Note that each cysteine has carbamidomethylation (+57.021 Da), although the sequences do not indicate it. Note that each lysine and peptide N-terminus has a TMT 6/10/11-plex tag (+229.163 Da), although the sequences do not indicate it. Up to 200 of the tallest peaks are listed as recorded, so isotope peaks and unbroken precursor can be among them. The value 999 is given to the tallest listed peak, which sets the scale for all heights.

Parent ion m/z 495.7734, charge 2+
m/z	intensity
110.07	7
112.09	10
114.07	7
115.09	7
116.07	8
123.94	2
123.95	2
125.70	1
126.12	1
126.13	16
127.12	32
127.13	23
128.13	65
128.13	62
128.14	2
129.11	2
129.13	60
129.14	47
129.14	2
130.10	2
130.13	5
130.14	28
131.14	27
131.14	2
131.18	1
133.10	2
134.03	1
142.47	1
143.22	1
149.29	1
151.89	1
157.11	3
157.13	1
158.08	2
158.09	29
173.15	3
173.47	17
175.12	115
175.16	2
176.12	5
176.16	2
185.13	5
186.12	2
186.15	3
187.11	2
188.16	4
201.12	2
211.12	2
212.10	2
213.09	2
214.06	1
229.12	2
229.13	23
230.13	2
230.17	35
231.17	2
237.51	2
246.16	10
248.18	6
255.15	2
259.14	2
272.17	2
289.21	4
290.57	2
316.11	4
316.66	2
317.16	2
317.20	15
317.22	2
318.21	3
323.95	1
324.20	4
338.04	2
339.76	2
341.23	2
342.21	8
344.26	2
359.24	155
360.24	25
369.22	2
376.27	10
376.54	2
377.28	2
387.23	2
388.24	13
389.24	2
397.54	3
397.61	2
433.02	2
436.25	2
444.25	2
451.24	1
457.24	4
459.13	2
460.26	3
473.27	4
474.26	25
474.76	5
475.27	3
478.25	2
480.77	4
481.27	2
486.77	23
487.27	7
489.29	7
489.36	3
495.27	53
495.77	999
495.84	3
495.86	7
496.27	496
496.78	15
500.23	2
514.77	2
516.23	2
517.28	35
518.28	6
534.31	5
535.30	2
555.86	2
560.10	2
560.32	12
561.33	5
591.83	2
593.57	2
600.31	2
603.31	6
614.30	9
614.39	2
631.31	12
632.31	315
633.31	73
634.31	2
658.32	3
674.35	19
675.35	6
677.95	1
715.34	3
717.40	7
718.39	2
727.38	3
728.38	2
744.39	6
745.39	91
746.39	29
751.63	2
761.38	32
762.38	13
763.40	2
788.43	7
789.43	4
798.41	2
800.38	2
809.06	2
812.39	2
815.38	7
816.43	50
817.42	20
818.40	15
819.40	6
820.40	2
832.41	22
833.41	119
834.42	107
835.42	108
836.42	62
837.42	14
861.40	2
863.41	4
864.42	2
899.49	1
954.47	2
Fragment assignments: {"175.12": "y1", "246.16": "y2", "359.24": "y3", "474.26": "y4", "603.31": "y5", "674.35": "y6", "317.20": "b1", "388.24": "b2", "517.28": "b3", "632.31": "b4", "745.39": "b5", "816.43": "b6", "157.11": "y1-H2O", "158.09": "y1-NH3", "229.13": "y2-NH3", "341.23": "y3-H2O", "342.21": "y3-NH3", "457.24": "y4-NH3", "614.30": "b4-H2O", "727.38": "b5-H2O", "798.41": "b6-H2O", "289.21": "a1", "489.29": "a3", "717.40": "a5", "788.43": "a6", "486.77": "p-H2O++", "495.77": "p++", "157.13": "int. LA-CO", "185.13": "int. LA", "201.12": "int. DL-CO", "229.12": "int. DL", "316.11": "int. AED", "112.09": "imm(R-NH3)", "129.11": "imm(R)", "230.17": "whole tag", "126.12": "reporter", "126.13": "reporter", "127.12": "reporter", "127.13": "reporter", "128.13": "reporter", "128.13": "reporter", "128.14": "reporter", "129.13": "reporter", "129.14": "reporter", "129.14": "reporter", "130.13": "reporter", "130.14": "reporter", "131.14": "reporter", "131.14": "reporter", "176.12": "y1 isotope", "230.13": "y2-NH3 isotope", "231.17": "whole tag isotope", "318.21": "b1 isotope", "360.24": "y3 isotope", "389.24": "b2 isotope", "475.27": "y4 isotope", "487.27": "p-H2O++ isotope", "496.27": "p++ isotope", "496.78": "p++ 2nd isotope", "518.28": "b3 isotope", "633.31": "b4 isotope", "634.31": "b4 2nd isotope", "675.35": "y6 isotope", "728.38": "b5-H2O isotope", "746.39": "b5 isotope", "789.43": "a6 isotope"}
Proposed peptide: SAEDLAR
Conf.: 99%
Other contenders: none
Chemical formula: C38[13C]4H72N11[15N]O15
Precursor error: -2.2 ppm
Bonds covered: 6 of 6
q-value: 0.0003
Source protein: Zinc finger domain-containing protein (CTHT_0005220, G0RY32)
Taxon: Chaetomium thermophilum
Stretches of unproven order: none

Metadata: Sample from Thermochaetoides thermophila. Experimental condition: strain: CGMCC 3.17990; material: mycelium; medium: CCM medium; time: 3 days growth; temperature: 30, 50 and 55 °C mixed in one TMT set; fraction: 4. Digestion was done with trypsin. These are HCD spectra acquired on Q Exactive Plus.